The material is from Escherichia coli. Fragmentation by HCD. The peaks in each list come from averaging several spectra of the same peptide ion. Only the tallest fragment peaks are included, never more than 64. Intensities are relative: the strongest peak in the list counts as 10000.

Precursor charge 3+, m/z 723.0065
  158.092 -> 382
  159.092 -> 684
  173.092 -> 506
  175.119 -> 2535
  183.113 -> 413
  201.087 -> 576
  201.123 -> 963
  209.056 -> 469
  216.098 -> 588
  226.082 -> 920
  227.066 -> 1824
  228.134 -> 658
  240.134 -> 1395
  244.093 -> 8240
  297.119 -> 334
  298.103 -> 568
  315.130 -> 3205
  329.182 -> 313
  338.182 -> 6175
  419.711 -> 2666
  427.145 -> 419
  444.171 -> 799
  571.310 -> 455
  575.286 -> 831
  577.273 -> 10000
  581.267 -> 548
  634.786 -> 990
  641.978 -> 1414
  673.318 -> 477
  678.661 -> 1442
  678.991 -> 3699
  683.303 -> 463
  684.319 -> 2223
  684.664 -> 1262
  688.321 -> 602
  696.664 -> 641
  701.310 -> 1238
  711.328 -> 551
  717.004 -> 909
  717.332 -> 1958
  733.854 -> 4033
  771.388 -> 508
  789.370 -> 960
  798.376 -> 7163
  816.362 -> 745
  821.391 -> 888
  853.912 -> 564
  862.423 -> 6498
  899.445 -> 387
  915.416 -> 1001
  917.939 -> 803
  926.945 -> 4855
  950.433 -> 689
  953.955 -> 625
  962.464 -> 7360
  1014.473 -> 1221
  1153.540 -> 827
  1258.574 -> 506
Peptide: DQAEKEVVDWETRNEYR
ID confidence: firm, 99%
Next best: -
Elemental formula: C92H139N27O34
Matched intensity: 87%
Protein: UPF0337 protein YjbJ (yjbJ, P68206)
Protein positions: 52-68
Organism: Escherichia coli
Peak annotations: 158.092 -> y1-NH3 | 159.092 -> immonium W | 173.092 -> internal-AE-CO | 175.119 -> y1 | 201.087 -> internal-AE | 216.098 -> a2 | 226.082 -> b2-H2O | 227.066 -> b2-NH3 | 244.093 -> b2 | 297.119 -> b3-H2O | 298.103 -> b3-NH3 | 315.130 -> b3 | 329.182 -> internal-AEK | 338.182 -> y2 | 419.711 -> y6(2+) | 427.145 -> b4-NH3 | 444.171 -> b4 | 577.273 -> y8(2+) | 581.267 -> y4 | 634.786 -> y9(2+) | 641.978 -> y15(3+) | 673.318 -> a6 | 683.303 -> b6-H2O | 684.319 -> y10(2+) | 684.664 -> y16(3+) | 701.310 -> b6 | 717.004 -> precursor-H2O(3+) | 717.332 -> precursor-NH3(3+) | 733.854 -> y11(2+) | 789.370 -> y12-H2O(2+) | 798.376 -> y12(2+) | 821.391 -> y6-NH3 | 853.912 -> y13-NH3(2+) | 862.423 -> y13(2+) | 899.445 -> b8 | 915.416 -> b15(2+) | 917.939 -> y14-H2O(2+) | 926.945 -> y14(2+) | 950.433 -> y7-NH3 | 953.955 -> y15-NH3(2+) | 962.464 -> y15(2+) | 1014.473 -> b9 | 1153.540 -> y8